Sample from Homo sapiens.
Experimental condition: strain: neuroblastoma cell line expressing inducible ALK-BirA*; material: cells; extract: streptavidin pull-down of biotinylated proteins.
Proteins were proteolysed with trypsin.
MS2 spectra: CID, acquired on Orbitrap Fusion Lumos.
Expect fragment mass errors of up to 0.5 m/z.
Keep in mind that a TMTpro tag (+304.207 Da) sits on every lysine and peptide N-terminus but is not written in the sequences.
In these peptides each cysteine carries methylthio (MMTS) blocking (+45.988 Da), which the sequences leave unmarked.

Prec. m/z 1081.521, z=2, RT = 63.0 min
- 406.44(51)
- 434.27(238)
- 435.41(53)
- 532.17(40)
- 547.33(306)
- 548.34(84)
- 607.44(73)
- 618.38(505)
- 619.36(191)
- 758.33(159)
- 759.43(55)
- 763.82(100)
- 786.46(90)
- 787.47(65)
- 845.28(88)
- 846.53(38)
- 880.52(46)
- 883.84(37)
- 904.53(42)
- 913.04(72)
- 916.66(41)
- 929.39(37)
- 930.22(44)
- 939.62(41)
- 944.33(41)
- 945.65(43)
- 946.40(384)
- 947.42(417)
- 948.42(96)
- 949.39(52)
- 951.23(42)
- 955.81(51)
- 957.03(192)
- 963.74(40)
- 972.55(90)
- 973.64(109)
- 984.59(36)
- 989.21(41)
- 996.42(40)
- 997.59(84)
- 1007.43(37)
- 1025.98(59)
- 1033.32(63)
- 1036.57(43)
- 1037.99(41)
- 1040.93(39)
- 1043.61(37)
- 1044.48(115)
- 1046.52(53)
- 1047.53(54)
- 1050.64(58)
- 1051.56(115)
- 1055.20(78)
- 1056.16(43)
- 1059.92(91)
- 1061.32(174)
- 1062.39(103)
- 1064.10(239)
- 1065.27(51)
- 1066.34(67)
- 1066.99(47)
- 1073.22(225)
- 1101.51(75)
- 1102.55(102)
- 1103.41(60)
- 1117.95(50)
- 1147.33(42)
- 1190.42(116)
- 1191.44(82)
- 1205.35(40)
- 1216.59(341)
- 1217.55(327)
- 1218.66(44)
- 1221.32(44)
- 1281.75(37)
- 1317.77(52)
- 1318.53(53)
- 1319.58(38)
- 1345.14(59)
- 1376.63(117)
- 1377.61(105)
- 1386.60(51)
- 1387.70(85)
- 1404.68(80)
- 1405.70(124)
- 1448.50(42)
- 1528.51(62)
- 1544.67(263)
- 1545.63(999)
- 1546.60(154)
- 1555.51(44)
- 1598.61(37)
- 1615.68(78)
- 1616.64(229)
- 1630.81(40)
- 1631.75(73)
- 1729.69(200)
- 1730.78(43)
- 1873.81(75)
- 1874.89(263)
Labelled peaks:
y(4): 532.17
y(6) +PE: 758.33
y(7) +S: 845.28
y(8) +T: 946.40
y(9) +D: 1061.32
y(10) +E: 1190.42
y(11) +W: 1376.63
y(13) +PA: 1544.67
y(14) +A: 1615.68
b(1) +E: 434.27
b(2) +L: 547.33
b(3) +A: 618.38
b(5) +PA: 786.46
b(6) +W: 972.55
b(7) +E: 1101.51
b(8) +D: 1216.59
b(9) +T: 1317.77
b(10) +S: 1404.68
b(12) +PE: 1630.81
b(14) +QD: 1873.81
y(8)-NH3: 929.39
y(9)-NH3: 1044.48
y(13)-H2O^2: 763.82
y(14)-NH3: 1598.61
b(10)-H2O: 1386.60
b(1) 13C: 435.41
b(2) 13C: 548.34
b(3) 13C: 619.36
y(6) 13C: 759.43
y(9) 13C: 1062.39
y(10) 13C: 1191.44
b(8) 13C: 1217.55
y(11) 13C: 1377.61
Leading candidate: ELAPAWEDTSPEQDNR, 99%
Modifications: only the fixed ones
From protein: Microtubule-associated protein 1A (MAP1A, P78559)
Organism: Homo sapiens
Order not shown by the fragments: P4-A5, P11-E12, Q13-D14, N15-R16